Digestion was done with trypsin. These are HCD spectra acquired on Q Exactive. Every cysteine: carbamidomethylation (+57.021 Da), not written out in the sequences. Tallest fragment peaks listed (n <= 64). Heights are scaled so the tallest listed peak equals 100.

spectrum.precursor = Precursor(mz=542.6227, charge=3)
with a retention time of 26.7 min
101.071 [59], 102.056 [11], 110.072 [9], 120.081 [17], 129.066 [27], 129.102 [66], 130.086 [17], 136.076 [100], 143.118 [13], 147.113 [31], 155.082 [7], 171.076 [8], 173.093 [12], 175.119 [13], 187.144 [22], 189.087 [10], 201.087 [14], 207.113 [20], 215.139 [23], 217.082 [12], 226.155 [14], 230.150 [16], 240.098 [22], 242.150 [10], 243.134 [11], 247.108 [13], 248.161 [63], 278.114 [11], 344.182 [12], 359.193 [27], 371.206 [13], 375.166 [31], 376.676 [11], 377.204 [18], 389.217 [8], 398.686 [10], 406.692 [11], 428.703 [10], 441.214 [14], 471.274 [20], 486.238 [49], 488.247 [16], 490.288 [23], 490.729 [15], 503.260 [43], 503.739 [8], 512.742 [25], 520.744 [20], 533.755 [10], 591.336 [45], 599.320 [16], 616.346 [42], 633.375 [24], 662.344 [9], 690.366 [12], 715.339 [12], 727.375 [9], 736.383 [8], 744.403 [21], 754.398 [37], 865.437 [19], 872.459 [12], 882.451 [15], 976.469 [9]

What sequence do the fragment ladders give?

The precursor at m/z 542.6227 with charge 3+ has a neutral mass of 1624.846 Da.

Beginning at water plus a proton (19.018), read the y ions from the C-terminus:
y1 147.113: +128.095 = K
y2 248.161: +101.048 = T
y3 377.204: +129.043 = E
y4 490.288: +113.084 = L/I
y5 591.336: +101.048 = T
y6 754.398: +163.062 = Y
y7 882.451: +128.053 = Q
Between the last y ion and the whole peptide (MH+): 743.40 = a gap, not read here

Reading the b ions from the N-terminus, with a proton (1.007) as the start:
b2 226.155: +225.148 = a gap that fits K + P (order open)
b3 389.217: +163.062 = Y
b4 503.260: +114.043 = N
b5 616.346: +113.086 = L/I
b6 744.403: +128.057 = Q
b7 872.459: +128.056 = Q

Reading, N- to C-terminus: <225.148>YNLQQYTLETK (unresolved stretches are given as masses). Read L as L or I.

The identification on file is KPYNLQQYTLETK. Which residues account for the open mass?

225.148: KP, 225.148 by calculation
Its calculated mass is 1624.846 Da, and the precursor gives 1624.846.

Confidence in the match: 0.99
Peak assignments: y1 = 147.113; y2 = 248.161; y3 = 377.204; y4 = 490.288; y5 = 591.336; y6 = 754.398; y7 = 882.451; b2 = 226.155; b3 = 389.217; b4 = 503.260; b5 = 616.346; b6 = 744.403; b7 = 872.459; y1-H2O = 129.102; y1-NH3 = 130.086; y2-H2O = 230.150; y3-H2O = 359.193; y6-H2O = 736.383; y7-NH3 = 865.437; b3-H2O = 371.206; b4-NH3 = 486.238; b5-NH3 = 599.320; b6-NH3 = 727.375; int TL-CO = 187.144; int TL = 215.139; int LQ = 242.150; int LE = 243.134; int YN = 278.114; int TLE = 344.182; int PYN = 375.166; int PYNL = 488.247; imm. Q = 101.071; imm. E = 102.056; imm. Y = 136.076